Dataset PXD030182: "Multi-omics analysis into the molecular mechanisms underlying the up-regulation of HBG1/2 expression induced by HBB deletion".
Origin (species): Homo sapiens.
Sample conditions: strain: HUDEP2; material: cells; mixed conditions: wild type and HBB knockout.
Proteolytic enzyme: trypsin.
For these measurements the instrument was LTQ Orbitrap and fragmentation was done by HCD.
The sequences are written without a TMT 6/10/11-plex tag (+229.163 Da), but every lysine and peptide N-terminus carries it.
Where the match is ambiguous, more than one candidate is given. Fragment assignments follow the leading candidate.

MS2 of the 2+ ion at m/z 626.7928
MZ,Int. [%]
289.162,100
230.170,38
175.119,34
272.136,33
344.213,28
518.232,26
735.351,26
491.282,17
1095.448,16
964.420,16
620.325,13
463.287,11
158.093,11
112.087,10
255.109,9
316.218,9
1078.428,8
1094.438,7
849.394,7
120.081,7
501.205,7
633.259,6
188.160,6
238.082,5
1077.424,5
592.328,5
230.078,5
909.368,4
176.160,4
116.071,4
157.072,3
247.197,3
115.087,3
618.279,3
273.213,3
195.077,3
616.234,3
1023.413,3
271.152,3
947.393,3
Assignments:
y1 +R: 175.12
y2 +N: 289.16
y4 +ND: 518.23
y5 +D: 633.26
y7 +FE: 909.37
b1 +N: 344.21
b2 +F: 491.28
b3 +E: 620.33
b4 +D: 735.35
b5 +N: 849.39
b6 +D: 964.42
y1-NH3: 158.09
y2-H2O: 271.15
y2-NH3: 272.14
y4-NH3: 501.21
y5-NH3: 616.23
b6-NH3: 947.39
a1: 316.22
a2: 463.29
a3: 592.33
precursor-NH3^2: 618.28
DN internal: 230.08
imm. R-NH3: 112.09
imm. F: 120.08
intact tag: 230.17
Assignment: NFEDNDNR [almost certain, 99%]
PTMs: only the fixed ones
Intensity explained: 83%
Backbone bonds with an ion: 7 of 7
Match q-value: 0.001
Protein: Carbonic anhydrase 1 (CA1, P00915)
Protein's organism: Homo sapiens
Observed mass: 1251.571 Da
Specificity: one end was not made by the enzyme
Order not shown by the fragments: none